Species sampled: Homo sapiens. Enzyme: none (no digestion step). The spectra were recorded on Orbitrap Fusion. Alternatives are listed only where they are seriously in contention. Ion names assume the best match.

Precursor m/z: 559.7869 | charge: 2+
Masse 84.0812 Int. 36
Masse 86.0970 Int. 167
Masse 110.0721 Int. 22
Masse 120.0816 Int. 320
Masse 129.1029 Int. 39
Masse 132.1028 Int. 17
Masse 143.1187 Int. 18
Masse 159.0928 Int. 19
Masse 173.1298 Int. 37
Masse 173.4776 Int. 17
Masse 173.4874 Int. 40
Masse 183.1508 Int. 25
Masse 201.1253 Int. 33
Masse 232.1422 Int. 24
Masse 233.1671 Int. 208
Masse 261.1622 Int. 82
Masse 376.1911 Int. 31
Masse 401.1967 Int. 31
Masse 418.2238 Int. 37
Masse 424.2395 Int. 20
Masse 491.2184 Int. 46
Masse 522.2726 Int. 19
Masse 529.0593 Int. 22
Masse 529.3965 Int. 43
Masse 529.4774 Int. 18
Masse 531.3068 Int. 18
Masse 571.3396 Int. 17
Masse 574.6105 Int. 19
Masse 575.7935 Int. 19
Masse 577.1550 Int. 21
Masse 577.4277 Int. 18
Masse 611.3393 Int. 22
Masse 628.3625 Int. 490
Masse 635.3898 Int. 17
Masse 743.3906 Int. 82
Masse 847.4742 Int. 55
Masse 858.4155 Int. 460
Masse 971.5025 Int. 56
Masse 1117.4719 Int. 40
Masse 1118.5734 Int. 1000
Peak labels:
232.14	y2
418.22	y3
531.31	y4
628.36	y5
743.39	y6
858.42	y7
971.50	y8
261.16	b2
376.19	b3
491.22	b4
522.27	b8^2
401.20	y3-NH3
611.34	y5-NH3
233.17	a2
1118.57	parent
86.10	immonium L/I
120.08	immonium F
159.09	immonium W
Sequence: FLDDPIWRG
How sure: 99%
Alternative assignments: none
Modified residues: none
Formula: C53H75N13O14
Cleavages seen: 8 of 8
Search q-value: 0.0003
Protein match: Cytoplasmic FMR1-interacting protein 1 (CYFIP1, Q7L576)
Protein positions: 1103-1111
Stretches of unproven order: none